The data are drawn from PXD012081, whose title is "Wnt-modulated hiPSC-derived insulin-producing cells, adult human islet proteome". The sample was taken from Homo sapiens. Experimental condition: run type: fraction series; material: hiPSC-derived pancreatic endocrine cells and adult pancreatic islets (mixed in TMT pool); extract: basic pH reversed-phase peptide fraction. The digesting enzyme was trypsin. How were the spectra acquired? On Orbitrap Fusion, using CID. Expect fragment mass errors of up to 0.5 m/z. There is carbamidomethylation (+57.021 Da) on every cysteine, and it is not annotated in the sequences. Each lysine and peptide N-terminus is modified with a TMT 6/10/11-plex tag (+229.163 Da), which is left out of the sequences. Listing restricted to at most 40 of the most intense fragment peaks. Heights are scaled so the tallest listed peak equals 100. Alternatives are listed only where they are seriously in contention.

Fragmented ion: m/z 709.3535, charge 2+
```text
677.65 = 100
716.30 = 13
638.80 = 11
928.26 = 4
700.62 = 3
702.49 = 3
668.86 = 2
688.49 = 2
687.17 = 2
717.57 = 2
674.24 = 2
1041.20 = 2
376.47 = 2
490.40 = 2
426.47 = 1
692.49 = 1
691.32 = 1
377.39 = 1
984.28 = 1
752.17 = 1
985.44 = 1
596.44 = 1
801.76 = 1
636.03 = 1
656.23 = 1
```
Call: M[Oxidation]LPDYYNTR (very likely)
Mods: oxidation on M1 | Elemental formula: C60[13C]4H97N14[15N]O19S | Calculated monoisotopic mass: 1416.6910 Da | Intensity explained: 14% | Backbone bonds with an ion: 2 of 8 | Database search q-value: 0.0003 | Observed mass: 1416.692 Da
Fragment assignments:
y5+ 716.30
y7+ 928.26
p-H2O++ 700.62
b4+ 702.49